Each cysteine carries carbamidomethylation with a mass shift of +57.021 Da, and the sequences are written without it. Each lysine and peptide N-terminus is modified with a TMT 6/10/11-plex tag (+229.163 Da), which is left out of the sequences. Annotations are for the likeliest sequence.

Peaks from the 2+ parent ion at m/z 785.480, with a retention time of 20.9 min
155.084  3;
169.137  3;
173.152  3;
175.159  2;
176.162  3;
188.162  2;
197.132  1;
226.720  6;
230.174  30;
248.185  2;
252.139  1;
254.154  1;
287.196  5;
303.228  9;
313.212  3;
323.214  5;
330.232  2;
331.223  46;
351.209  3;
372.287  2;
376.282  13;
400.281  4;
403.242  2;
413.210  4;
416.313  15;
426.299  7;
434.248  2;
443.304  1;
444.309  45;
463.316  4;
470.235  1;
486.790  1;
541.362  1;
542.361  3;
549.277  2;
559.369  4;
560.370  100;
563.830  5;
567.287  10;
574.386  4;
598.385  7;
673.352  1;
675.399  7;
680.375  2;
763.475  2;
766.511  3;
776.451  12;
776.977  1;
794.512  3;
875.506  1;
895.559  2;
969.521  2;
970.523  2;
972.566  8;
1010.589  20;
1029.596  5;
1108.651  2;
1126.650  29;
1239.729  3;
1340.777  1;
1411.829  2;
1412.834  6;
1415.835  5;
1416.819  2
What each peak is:
m/z 155.084: int. PG
m/z 169.137: int. PV-CO
m/z 197.132: int. PV
m/z 230.174: whole tag
m/z 252.139: int. PGP
m/z 254.154: int. GPV
m/z 303.228: a1
m/z 331.223: b1
m/z 351.209: int. PGPV
m/z 376.282: y1
m/z 413.210: int. PVTD
m/z 416.313: a2
m/z 426.299: b2-H2O
m/z 444.309: b2
m/z 463.316: y2
m/z 486.790: y7 2+
m/z 541.362: b3
m/z 542.361: y3-H2O
m/z 560.370: y3
m/z 563.830: y9 2+
m/z 567.287: int. PGPVTD
m/z 598.385: b4
m/z 675.399: y4
m/z 766.511: a6
m/z 776.451: y5
m/z 794.512: b6
m/z 895.559: b7
m/z 972.566: y7
m/z 1010.589: b8
m/z 1029.596: y8
m/z 1126.650: y9
m/z 1239.729: y10
Leading candidate: TLPGPVTDPSK
Chance of being right: 0.99
Other contenders: none found
Calculated monoisotopic mass: 1568.9180 Da
Intensity explained: 82%
Bond coverage: 9 of 10
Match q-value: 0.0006
Order taken from the database: P5-V6

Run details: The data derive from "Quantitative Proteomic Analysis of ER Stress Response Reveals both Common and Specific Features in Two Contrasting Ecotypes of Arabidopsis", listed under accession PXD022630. Taxonomy: Arabidopsis thaliana. Whole 9-day-old seedlings treated 12 h with 5 µg/mL tunicamycin or untreated; urea lysis, TCA precipitation, trypsin digestion, TMT labelling, high-pH reverse-phase fractionation, nanoLC-MS/MS on Q Exactive Plus. Sample details: material: whole seedlings. Protease used: trypsin. Fragmentation | HCD.